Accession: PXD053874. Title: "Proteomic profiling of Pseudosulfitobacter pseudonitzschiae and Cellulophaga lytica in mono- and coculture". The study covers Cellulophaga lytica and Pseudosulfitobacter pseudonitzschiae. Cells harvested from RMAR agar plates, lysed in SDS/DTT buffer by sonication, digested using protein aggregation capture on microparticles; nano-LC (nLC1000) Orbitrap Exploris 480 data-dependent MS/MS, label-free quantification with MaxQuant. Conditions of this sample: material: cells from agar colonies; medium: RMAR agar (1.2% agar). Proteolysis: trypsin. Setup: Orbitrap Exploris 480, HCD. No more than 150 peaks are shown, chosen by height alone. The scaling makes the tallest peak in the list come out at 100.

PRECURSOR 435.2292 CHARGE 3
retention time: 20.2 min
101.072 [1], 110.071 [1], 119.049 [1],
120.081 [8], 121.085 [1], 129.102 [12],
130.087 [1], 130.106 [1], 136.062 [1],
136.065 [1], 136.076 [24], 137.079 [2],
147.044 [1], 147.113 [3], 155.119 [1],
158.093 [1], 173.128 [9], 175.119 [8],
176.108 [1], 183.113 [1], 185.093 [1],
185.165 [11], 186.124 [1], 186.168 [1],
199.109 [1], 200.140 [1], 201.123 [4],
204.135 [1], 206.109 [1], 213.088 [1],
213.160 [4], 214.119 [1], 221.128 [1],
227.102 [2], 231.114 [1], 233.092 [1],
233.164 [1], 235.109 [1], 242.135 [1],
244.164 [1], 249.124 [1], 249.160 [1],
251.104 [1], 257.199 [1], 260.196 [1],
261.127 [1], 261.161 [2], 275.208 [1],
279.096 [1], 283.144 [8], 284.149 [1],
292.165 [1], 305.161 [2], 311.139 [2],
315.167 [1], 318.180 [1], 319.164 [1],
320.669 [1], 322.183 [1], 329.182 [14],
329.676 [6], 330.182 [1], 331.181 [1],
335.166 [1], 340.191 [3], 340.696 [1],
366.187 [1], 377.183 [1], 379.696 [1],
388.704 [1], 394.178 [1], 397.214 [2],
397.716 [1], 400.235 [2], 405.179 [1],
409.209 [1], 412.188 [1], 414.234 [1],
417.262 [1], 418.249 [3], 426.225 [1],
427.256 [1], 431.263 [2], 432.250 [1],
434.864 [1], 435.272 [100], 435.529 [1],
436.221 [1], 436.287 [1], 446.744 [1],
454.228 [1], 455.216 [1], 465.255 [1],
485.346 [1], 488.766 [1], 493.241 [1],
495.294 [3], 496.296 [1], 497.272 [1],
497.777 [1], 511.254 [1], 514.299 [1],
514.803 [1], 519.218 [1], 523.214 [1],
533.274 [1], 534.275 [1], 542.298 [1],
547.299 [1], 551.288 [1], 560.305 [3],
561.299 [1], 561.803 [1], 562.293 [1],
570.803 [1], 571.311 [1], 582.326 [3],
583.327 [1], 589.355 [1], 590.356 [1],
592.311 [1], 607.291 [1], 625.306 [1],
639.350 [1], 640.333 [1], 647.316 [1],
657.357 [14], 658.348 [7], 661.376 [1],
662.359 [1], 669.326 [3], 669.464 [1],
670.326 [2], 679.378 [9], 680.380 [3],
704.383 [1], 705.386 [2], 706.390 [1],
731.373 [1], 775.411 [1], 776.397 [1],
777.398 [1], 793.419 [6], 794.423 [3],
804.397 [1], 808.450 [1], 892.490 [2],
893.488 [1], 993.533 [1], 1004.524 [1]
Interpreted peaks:
m/z 120.081: F immonium
m/z 121.085: F immonium 13C
m/z 129.102: y1-H2O
m/z 130.087: y1-NH3
m/z 130.106: y1-H2O 13C
m/z 136.076: Y immonium
m/z 137.079: Y immonium 13C
m/z 147.113: y1
m/z 257.199: y2-H2O
m/z 275.208: y2
m/z 283.144: a2
m/z 284.149: a2 13C
m/z 311.139: b2
m/z 315.167: int(TVN)
m/z 340.191: y6++
m/z 340.696: y6++ 13C
m/z 388.704: y7-NH3++
m/z 394.178: b3-H2O
m/z 397.214: y7++
m/z 397.716: y7++ 13C
m/z 405.179: int(PSGY)
m/z 412.188: b3
m/z 436.221: int(SGYK)
m/z 446.744: y8++
m/z 493.241: b4-H2O
m/z 495.294: y4
m/z 496.296: y4 13C
m/z 497.272: y9++
m/z 497.777: y9++ 13C
m/z 511.254: b4
m/z 533.274: int(PSGYK)
m/z 534.275: int(PSGYK) 13C
m/z 561.803: y10-H2O++
m/z 562.293: y10-NH3++
m/z 570.803: y10++
m/z 582.326: y5
m/z 583.327: y5 13C
m/z 607.291: b5-H2O
m/z 679.378: y6
m/z 680.380: y6 13C
m/z 775.411: y7-H2O
m/z 776.397: y7-NH3
m/z 777.398: y7-NH3 13C
m/z 793.419: y7
m/z 794.423: y7 13C
m/z 892.490: y8
m/z 893.488: y8 13C
m/z 993.533: y9
Putative IDs:
#1 YFTVNPSGYKK, very strong
Modified residues: none; Molecular formula: C62H90N14O17; Bonds covered: 9 of 10; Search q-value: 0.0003; Source protein: PASTA domain containing protein (Celly_0564, F0RAK6); Species: Cellulophaga lytica; Order taken from the database: G8-Y9